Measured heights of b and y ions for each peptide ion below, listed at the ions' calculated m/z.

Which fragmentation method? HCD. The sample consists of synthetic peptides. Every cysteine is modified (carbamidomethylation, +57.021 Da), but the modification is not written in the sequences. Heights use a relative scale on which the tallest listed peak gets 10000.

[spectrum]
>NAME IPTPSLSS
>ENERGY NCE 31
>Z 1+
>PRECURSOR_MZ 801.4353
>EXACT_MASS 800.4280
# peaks
(211.1441,1400) (b2+)
(306.1660,600) (y3+)
(312.1918,1400) (b3+)
(490.2508,10000) (y5+)
(496.2766,2100) (b5+)
(591.2985,500) (y6+)
(609.3607,1000) (b6+)
(688.3512,2300) (y7+)
(696.3926,500) (b7+)

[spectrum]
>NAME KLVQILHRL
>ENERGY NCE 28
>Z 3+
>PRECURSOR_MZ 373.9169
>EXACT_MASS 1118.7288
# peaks
(213.1346,1000) (y3++)
(235.1603,200) (b4++)
(242.1863,200) (b2+)
(269.6766,800) (y4++)
(288.2030,1000) (y2+)
(326.2187,300) (y5++)
(341.2547,800) (b3+)
(390.2480,700) (y6++)
(425.2619,10000) (y3+)
(439.7822,1700) (y7++)
(469.3133,1100) (b4+)
(496.3242,1200) (y8++)
(538.3460,7002) (y4+)
(582.3973,1000) (b5+)
(651.4301,3401) (y5+)
(779.4886,2400) (y6+)
(878.5571,300) (y7+)

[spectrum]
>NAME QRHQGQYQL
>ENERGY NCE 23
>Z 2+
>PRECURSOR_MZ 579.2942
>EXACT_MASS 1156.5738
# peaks
(260.1605,1200) (y2+)
(285.1670,1100) (b2+)
(422.2259,1100) (b3+)
(423.2238,1100) (y3+)
(449.7176,1700) (b7++)
(513.7468,10000) (b8++)
(550.2845,1400) (b4+)
(735.3645,1700) (b6+)
(736.3624,1300) (y6+)
(873.4213,1500) (y7+)
(898.4278,2500) (b7+)

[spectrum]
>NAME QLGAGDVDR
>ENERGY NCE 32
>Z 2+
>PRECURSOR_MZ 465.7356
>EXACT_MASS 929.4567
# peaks
(175.1190,2300) (y1+)
(242.1499,600) (b2+)
(290.1459,600) (y2+)
(299.1714,100) (b3+)
(316.6536,300) (y6++)
(389.2143,3000) (y3+)
(504.2412,1200) (y4+)
(561.2627,6499) (y5+)
(632.2998,1300) (y6+)
(689.3213,10000) (y7+)
(802.4053,900) (y8+)

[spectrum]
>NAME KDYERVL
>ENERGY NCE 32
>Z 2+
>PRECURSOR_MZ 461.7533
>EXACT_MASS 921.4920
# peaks
(132.1019,300) (y1+)
(244.1292,400) (b2+)
(346.6718,300) (b5++)
(387.2714,700) (y3+)
(396.2060,200) (b6++)
(516.3140,900) (y4+)
(679.3774,5200) (y5+)
(794.4043,10000) (y6+)

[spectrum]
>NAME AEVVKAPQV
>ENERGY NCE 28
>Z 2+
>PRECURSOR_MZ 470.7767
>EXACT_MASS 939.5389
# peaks
(118.0863,1200) (y1+)
(201.0870,10000) (b2+)
(246.1448,300) (y2+)
(300.1554,2200) (b3+)
(343.1976,5498) (y3+)
(348.2080,200) (b7++)
(370.7369,400) (y7++)
(399.2238,400) (b4+)
(412.2372,100) (b8++)
(414.2347,1801) (y4+)
(527.3188,300) (b5+)
(542.3297,3000) (y5+)
(598.3559,1100) (b6+)
(641.3981,4399) (y6+)
(695.4086,500) (b7+)
(740.4665,4199) (y7+)
(823.4672,900) (b8+)

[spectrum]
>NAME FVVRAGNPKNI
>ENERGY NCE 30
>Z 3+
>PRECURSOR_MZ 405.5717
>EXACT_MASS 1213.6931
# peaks
(132.1019,2236) (y1+)
(236.1499,921) (y4++)
(246.1448,4343) (y2+)
(247.1441,3027) (b2+)
(435.2512,658) (y8++)
(471.2926,2632) (y4+)
(484.7854,10000) (y9++)
(485.2851,4604) (b9++)
(534.3196,5264) (y10++)
(542.3065,1448) (b10++)
(630.3722,921) (b6+)
(713.3940,658) (y7+)
(744.4152,3027) (b7+)